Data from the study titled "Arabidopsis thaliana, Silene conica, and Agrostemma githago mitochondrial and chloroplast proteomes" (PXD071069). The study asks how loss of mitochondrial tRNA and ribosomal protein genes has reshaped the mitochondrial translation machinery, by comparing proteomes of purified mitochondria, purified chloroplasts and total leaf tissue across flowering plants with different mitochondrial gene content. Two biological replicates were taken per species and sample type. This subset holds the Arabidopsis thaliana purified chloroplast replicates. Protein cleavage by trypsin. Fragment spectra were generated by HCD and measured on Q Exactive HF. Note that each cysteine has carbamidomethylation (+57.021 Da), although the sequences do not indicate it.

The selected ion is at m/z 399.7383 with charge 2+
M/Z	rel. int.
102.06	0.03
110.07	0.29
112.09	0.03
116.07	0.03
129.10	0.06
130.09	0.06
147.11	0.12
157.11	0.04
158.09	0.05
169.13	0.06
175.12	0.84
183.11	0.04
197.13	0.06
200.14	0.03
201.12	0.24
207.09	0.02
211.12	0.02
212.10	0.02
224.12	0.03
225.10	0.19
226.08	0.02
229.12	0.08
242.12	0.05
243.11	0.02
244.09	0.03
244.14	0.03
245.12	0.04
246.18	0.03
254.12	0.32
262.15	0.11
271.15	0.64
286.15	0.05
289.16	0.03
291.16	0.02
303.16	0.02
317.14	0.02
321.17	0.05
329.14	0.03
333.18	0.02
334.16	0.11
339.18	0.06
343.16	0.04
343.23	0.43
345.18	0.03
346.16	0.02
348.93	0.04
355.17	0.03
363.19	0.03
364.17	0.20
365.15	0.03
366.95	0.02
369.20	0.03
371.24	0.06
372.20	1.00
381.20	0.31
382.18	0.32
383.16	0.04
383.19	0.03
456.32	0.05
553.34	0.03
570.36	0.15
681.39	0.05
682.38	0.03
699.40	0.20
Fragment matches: 102.06 immonium E; 129.10 y1-H2O; 130.09 y1-NH3; 147.11 y1; 201.12 a2; 229.12 b2; 246.18 y2; 343.16 b3; 343.23 y3; 456.32 y4; 553.34 y5-NH3; 570.36 y5; 681.39 y6-H2O; 682.38 y6-NH3; 699.40 y6
Proposed peptides:
* VENLPVK (confidence 99%)
Theoretical neutral mass: 797.4647 Da; Precursor mass error: -3.3 ppm; Share of listed intensity explained: 22%; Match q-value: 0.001; Neutral mass: 797.462 Da; Residues the ladder does not order: none